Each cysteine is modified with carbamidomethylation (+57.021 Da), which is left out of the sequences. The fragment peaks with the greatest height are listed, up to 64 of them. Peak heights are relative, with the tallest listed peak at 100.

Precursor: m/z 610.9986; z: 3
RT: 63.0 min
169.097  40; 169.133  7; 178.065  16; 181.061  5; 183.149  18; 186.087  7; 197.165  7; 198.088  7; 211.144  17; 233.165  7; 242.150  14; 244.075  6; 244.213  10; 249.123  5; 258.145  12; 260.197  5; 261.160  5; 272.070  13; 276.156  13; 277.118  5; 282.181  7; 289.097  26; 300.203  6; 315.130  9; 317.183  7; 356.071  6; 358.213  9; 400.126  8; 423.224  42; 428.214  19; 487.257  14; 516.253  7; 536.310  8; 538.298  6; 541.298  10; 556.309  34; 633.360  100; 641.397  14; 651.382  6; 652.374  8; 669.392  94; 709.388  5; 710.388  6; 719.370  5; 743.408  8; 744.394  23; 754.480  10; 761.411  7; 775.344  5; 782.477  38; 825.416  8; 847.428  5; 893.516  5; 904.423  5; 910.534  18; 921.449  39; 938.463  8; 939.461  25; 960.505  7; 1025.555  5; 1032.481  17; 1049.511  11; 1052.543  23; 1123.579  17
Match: KINAELLQCQPIFEK (prob. 99%)
Monoisotopic mass: 1829.9710 Da | Mass error: +1.6 ppm | Explained intensity: 70% | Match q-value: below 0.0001 | Order not shown by the fragments: K1-E5, C9-Q10, E14-K15
Ions assigned:
183.149 internal PI-28
186.087 internal NA
211.144 internal PI
233.165 internal IF-28
242.150 internal LQ
249.123 internal FE-28
258.145 y2-18
261.160 internal IF
276.156 y2
277.118 internal FE
289.097 internal QC
315.130 internal NAE
317.183 y5^2+
358.213 internal PIF
423.224 y3
428.214 internal INAE
487.257 internal PIFE
516.253 y8-18^2+
536.310 y4
538.298 b5-18
556.309 b5
633.360 y5
641.397 a6
651.382 b6-18
669.392 b6
743.408 y6-18
744.394 y6-17
754.480 a7
782.477 b7
893.516 b8-17
904.423 y7-17
910.534 b8
921.449 y7
1032.481 y8-17
1049.511 y8

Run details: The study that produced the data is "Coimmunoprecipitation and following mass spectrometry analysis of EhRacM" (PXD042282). The sample was sourced from Entamoeba histolytica HM-1:IMSS. The sample: strain: HM-1:IMSS; material: trophozoites; genotype: HA-EhRacM overexpression; treatment: DSP crosslinking; medium: BIS medium; extract: anti-HA co-immunoprecipitation eluate. The enzyme used for digestion was trypsin. Source instrument: Orbitrap Fusion Lumos.